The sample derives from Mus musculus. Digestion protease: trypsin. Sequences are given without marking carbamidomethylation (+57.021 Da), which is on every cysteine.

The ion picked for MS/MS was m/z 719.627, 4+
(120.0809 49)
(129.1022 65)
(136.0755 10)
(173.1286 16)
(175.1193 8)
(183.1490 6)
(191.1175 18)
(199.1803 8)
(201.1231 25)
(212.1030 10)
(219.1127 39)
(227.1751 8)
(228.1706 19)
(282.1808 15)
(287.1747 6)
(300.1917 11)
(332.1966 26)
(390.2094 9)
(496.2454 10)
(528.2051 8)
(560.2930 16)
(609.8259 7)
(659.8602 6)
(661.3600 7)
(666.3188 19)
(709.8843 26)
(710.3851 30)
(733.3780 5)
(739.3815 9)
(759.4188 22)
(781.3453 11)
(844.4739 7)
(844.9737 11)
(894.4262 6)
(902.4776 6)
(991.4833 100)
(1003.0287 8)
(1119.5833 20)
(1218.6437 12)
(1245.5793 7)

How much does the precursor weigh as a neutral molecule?
Mass (neutral) 2874.479 Da, computed as (m/z − 1.00728) × 4.

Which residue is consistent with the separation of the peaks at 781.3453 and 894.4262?
The gap equals 113.0809 and corresponds to leucine or isoleucine (L/I), which has a residue mass of 113.0841.

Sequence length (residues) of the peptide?
It has 26 residues.

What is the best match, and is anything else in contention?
{"FAILTDPNSNDGLVTVVKPIDFETNR": "99%"}

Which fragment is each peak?
y1 +R	175.1193
y3 +TN	390.2094
y5 +FE	666.3188
y6 +D	781.3453
y7 +I	894.4262
y8 +P	991.4833
y8(2+)	496.2454
y9 +K	1119.5833
y9(2+)	560.2930
y10 +V	1218.6437
y10(2+)	609.8259
y12(2+) +TV	709.8843
y13(2+) +V	759.4188
y15(2+) +GL	844.4739
b2 +FA	219.1127
b3 +I	332.1966
b6 +LTD	661.3600
b12	1245.5793
a2	191.1175
int(VT-CO)	173.1286
int(IL-CO)	199.1803
int(VT)	201.1231
int(PN)	212.1030
int(IL)	227.1751
int(VK)	228.1706
int(VTV-H2O)	282.1808
int(VTV)	300.1917
int(PNSND)	528.2051
imm. F	120.0809
y12(2+) iso1	710.3851
y15(2+) iso1	844.9737

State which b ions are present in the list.
b2, b3, b6 and b12.

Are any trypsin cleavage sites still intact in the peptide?
No site was missed.

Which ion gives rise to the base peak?
m/z 991.4833: y8, the last 8 residues (PIDFETNR), charge 1+.

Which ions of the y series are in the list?
y1, y3, y5, y6, y7, y8, y9, y10, y12, y13 and y15.